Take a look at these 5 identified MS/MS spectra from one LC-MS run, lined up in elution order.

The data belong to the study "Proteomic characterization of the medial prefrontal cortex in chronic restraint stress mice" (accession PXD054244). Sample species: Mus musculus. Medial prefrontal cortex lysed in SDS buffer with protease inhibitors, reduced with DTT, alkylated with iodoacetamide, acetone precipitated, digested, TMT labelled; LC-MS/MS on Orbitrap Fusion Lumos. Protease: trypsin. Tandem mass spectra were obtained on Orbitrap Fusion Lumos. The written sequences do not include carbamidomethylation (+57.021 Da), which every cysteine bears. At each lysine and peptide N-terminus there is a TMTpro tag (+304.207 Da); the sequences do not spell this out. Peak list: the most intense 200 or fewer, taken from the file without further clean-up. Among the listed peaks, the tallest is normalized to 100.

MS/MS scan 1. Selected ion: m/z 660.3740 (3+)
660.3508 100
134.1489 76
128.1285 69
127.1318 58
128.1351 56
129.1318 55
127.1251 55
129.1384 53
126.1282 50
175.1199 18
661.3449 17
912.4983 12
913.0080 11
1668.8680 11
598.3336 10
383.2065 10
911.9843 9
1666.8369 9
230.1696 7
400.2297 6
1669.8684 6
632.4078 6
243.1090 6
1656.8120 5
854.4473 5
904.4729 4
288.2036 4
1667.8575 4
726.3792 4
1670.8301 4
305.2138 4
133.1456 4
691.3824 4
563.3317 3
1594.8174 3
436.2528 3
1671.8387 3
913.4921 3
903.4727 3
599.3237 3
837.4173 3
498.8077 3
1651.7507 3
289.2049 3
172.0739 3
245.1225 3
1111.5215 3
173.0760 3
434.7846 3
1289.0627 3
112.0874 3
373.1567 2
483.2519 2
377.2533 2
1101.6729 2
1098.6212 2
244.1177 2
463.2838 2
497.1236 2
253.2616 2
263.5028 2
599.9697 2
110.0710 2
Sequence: MKQEQQPTPGAR
Posterior probability: 99%
Mass error: +4.4 ppm | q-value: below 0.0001 | Organism: Mus musculus
Annotated peaks:
  112.0874 imm. R-NH3
  126.1282 tag reporter
  127.1251 tag reporter
  127.1318 tag reporter
  128.1285 tag reporter
  128.1351 tag reporter
  129.1318 tag reporter
  129.1384 tag reporter
  133.1456 tag reporter
  134.1489 tag reporter
  175.1199 y1
  305.2138 cleaved tag
  383.2065 y4-NH3
  400.2297 y4
  434.7846 b2 2+
  436.2528 b1
  483.2519 y9-H2O 2+
  498.8077 b3 2+
  563.3317 b4 2+
  598.3336 y6
  691.3824 b6 2+
  726.3792 y7
  837.4173 y8-NH3
  854.4473 y8

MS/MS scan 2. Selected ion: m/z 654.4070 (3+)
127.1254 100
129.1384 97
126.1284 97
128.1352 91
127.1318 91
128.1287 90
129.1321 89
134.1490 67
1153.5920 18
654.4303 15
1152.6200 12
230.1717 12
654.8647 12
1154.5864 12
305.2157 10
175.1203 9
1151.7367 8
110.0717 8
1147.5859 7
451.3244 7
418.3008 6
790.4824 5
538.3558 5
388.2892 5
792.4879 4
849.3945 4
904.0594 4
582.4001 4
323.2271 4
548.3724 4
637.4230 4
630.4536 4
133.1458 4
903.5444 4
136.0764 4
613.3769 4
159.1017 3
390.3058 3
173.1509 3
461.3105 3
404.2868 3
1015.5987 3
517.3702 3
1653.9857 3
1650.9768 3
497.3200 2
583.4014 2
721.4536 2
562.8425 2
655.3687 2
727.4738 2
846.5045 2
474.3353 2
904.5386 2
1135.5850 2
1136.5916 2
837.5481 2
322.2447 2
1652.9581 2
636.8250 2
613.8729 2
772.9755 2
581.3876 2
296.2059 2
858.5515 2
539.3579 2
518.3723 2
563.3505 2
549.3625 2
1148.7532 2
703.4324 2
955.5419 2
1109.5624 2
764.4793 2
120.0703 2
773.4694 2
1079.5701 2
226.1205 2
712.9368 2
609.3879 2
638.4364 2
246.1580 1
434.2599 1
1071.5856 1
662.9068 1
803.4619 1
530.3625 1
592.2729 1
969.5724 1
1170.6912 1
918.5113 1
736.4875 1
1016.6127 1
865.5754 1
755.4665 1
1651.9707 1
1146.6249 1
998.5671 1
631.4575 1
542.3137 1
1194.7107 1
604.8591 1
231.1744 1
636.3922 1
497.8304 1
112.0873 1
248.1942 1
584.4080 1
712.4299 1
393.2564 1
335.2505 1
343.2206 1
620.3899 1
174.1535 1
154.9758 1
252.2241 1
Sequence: KQQMTVVSK
Posterior probability: 90%
Mass error: +1.6 ppm | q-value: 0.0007 | Organism: Mus musculus
Annotated peaks:
  126.1284 tag reporter
  127.1254 tag reporter
  127.1318 tag reporter
  128.1287 tag reporter
  128.1352 tag reporter
  129.1321 tag reporter
  129.1384 tag reporter
  133.1458 tag reporter
  134.1490 tag reporter
  305.2157 cleaved tag
  451.3244 y1
  497.3200 b3 2+
  538.3558 y2
  539.3579 y2 isotope
  562.8425 b4 2+
  604.8591 b5-NH3 2+
  613.3769 b5 2+
  613.8729 b5 2+ isotope
  620.3899 y3-NH3
  637.4230 y3
  662.9068 b6 2+
  703.4324 b7-H2O 2+
  712.4299 b7 2+
  712.9368 b7 2+ isotope
  736.4875 y4
  837.5481 y5
  865.5754 b2

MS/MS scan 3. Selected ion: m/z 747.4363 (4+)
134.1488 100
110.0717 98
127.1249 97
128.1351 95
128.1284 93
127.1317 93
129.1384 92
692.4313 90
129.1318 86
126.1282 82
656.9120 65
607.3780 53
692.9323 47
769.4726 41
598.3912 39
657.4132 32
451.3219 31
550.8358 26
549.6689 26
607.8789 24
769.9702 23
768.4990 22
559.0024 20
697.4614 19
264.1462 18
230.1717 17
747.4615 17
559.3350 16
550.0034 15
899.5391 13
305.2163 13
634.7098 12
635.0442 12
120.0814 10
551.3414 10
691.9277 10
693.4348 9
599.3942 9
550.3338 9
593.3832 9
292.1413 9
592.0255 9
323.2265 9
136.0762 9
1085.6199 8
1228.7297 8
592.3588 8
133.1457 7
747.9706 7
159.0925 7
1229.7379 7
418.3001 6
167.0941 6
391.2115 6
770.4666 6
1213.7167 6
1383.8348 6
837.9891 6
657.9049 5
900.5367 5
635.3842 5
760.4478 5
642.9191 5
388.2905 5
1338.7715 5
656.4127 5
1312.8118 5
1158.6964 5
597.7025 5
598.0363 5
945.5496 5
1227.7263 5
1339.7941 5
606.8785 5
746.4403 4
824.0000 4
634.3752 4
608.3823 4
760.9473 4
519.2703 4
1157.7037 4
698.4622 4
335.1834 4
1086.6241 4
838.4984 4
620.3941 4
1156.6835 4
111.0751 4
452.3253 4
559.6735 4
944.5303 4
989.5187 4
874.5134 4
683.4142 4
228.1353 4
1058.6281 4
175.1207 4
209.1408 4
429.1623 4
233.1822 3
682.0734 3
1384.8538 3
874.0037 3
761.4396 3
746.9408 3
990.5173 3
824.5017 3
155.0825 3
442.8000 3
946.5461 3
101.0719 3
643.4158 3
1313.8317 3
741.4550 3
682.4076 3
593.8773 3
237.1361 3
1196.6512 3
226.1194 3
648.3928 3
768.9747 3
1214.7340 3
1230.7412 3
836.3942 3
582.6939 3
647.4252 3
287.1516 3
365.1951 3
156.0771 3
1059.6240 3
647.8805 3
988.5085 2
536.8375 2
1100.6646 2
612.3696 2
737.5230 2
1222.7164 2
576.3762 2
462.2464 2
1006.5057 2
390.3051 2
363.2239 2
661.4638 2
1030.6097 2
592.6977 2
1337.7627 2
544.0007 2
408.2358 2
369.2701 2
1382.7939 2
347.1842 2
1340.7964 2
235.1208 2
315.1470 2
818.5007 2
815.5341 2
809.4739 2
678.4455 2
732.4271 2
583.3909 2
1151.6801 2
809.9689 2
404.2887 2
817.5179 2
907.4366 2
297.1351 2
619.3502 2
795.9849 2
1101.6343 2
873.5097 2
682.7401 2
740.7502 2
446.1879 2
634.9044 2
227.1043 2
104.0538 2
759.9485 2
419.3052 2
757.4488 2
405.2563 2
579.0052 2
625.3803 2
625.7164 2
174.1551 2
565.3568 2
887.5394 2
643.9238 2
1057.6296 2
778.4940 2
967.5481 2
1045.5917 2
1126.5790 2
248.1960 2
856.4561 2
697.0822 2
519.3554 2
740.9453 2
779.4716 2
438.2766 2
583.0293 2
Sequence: KFSELVAPGHVQWMAVFK
Posterior probability: 99%
Mass error: +2.6 ppm | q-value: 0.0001 | Organism: Mus musculus
Annotated peaks:
  101.0719 imm. Q
  104.0538 imm. M
  110.0717 imm. H
  111.0751 imm. H isotope
  120.0814 imm. F
  126.1282 tag reporter
  127.1249 tag reporter
  127.1317 tag reporter
  128.1284 tag reporter
  128.1351 tag reporter
  129.1318 tag reporter
  129.1384 tag reporter
  133.1457 tag reporter
  134.1488 tag reporter
  155.0825 int. PG
  159.0925 imm. W
  209.1408 int. HV-CO
  226.1194 int. APG
  228.1353 int. VQ
  237.1361 int. HV
  287.1516 int. QW-CO
  292.1413 int. PGH
  305.2163 cleaved tag
  315.1470 int. QW
  365.1951 int. HVQ
  391.2115 int. PGHV
  442.8000 b2 2+
  446.1879 int. QWM
  451.3219 y1
  452.3253 y1 isotope
  519.2703 int. PGHVQ
  550.8358 b4 2+
  551.3414 b4 2+ isotope
  559.0024 b10 3+
  559.3350 b10 3+ isotope
  559.6735 b10 3+ 2nd isotope
  592.0255 b11 3+
  592.3588 b11 3+ isotope
  592.6977 b11 3+ 2nd isotope
  598.3912 y2
  599.3942 y2 isotope
  607.3780 b5 2+
  607.8789 b5 2+ isotope
  608.3823 b5 2+ 2nd isotope
  634.7098 b12 3+
  635.0442 b12 3+ isotope
  635.3842 b12 3+ 2nd isotope
  648.3928 b6-NH3 2+
  656.9120 b6 2+
  657.4132 b6 2+ isotope
  692.4313 b7 2+
  692.9323 b7 2+ isotope
  693.4348 b7 2+ 2nd isotope
  697.4614 y3
  698.4622 y3 isotope
  737.5230 b1
  768.4990 y4
  769.4726 b9 2+
  769.9702 b9 2+ isotope
  770.4666 b9 2+ 2nd isotope
  887.5394 b11 2+
  899.5391 y5
  900.5367 y5 isotope
  1085.6199 y6
  1086.6241 y6 isotope
  1100.6646 b4
  1196.6512 y7-NH3
  1312.8118 b6

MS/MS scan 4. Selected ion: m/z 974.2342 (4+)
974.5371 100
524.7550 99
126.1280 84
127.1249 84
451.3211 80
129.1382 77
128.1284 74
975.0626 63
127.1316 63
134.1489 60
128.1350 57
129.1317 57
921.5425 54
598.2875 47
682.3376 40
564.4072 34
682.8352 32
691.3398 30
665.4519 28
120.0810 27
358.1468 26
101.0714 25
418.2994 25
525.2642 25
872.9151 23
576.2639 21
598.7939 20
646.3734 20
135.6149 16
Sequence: HGFETGDFVSFSEVQGMIQLNGCQPMEIK
Posterior probability: 90%
Mass error: -0.2 ppm | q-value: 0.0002 | Organism: Mus musculus
Annotated peaks:
  101.0714 imm. Q
  120.0810 imm. F
  126.1280 tag reporter
  127.1249 tag reporter
  127.1316 tag reporter
  128.1284 tag reporter
  128.1350 tag reporter
  129.1317 tag reporter
  129.1382 tag reporter
  134.1489 tag reporter
  358.1468 int. PME
  451.3211 y1
  524.7550 b7 2+
  564.4072 y2
  598.2875 b8 2+
  598.7939 b8 2+ isotope
  646.3734 b3
  682.3376 b10-H2O 2+
  682.8352 b10-H2O 2+ isotope
  691.3398 b10 2+
  872.9151 b13 2+
  921.5425 y5

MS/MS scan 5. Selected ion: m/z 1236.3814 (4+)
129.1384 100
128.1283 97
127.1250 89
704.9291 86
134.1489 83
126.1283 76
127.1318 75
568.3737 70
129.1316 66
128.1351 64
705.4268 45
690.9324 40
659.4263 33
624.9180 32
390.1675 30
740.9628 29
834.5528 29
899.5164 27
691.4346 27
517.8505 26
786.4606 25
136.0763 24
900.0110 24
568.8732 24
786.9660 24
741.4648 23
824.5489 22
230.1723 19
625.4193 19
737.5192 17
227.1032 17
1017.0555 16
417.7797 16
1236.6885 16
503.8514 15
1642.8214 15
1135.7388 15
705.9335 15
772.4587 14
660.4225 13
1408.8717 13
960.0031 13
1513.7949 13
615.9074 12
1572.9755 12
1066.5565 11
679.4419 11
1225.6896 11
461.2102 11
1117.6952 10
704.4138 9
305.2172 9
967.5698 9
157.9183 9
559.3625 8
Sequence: KSPLTICYPEYAGSNTYEEAAAYIQCQFEDLNKR
Posterior probability: 90%
Mass error: +3.8 ppm | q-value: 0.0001 | Organism: Mus musculus
Annotated peaks:
  126.1283 tag reporter
  127.1250 tag reporter
  127.1318 tag reporter
  128.1283 tag reporter
  128.1351 tag reporter
  129.1316 tag reporter
  129.1384 tag reporter
  134.1489 tag reporter
  136.0763 imm. Y
  227.1032 int. PE
  305.2172 cleaved tag
  390.1675 int. YPE
  417.7797 y4 2+
  517.8505 b4 2+
  559.3625 b5-H2O 2+
  568.3737 b5 2+
  568.8732 b5 2+ isotope
  615.9074 b6-H2O 2+
  624.9180 b6 2+
  625.4193 b6 2+ isotope
  704.9291 b7 2+
  705.4268 b7 2+ isotope
  705.9335 b7 2+ 2nd isotope
  737.5192 b1
  786.4606 b8 2+
  786.9660 b8 2+ isotope
  824.5489 b2
  834.5528 y4
  899.5164 b10 2+
  900.0110 b10 2+ isotope
  1135.7388 b5
  1225.6896 y7
  1408.8717 b7
  1513.7949 y9
  1642.8214 b24-NH3 2+